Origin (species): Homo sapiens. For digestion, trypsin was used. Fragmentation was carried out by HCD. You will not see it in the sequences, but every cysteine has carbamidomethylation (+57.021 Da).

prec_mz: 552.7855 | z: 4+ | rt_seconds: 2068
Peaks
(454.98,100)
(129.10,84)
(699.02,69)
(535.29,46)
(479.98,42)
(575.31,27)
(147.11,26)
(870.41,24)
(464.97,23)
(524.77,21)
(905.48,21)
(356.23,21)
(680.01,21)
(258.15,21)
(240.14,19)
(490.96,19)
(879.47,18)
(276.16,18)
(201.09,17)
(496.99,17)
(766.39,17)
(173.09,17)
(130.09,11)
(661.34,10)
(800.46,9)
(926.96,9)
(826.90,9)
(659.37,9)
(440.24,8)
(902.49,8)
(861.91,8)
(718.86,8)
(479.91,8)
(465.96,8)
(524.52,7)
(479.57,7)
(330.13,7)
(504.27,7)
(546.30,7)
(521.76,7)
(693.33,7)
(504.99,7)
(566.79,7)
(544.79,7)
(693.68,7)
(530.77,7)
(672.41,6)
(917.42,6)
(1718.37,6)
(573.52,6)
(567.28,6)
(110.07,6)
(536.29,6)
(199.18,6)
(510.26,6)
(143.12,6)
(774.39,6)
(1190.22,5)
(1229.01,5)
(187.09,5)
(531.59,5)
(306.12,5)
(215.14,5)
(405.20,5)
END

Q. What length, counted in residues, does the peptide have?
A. The peptide has 20 residues.

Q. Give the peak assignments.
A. 147.11 y1 +K, 276.16 y2 +E, 405.20 y3 +E, 504.27 y4 +V, 575.31 y5 +A, 661.34 y11²⁺, 718.86 y12²⁺ +D, 479.57 y12³⁺, 826.90 y14²⁺ +SE, 870.41 y15²⁺ +S, 926.96 y16²⁺ +L, 680.01 y18³⁺ +GK, 510.26 y18⁴⁺, 699.02 y19³⁺ +G, 524.52 y19⁴⁺, 356.23 b4, 129.10 y1-H2O, 130.09 y1-NH3, 258.15 y2-H2O, 143.12 a2

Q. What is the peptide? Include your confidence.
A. LGGKLSSEDKETMEKAVEEK, 99%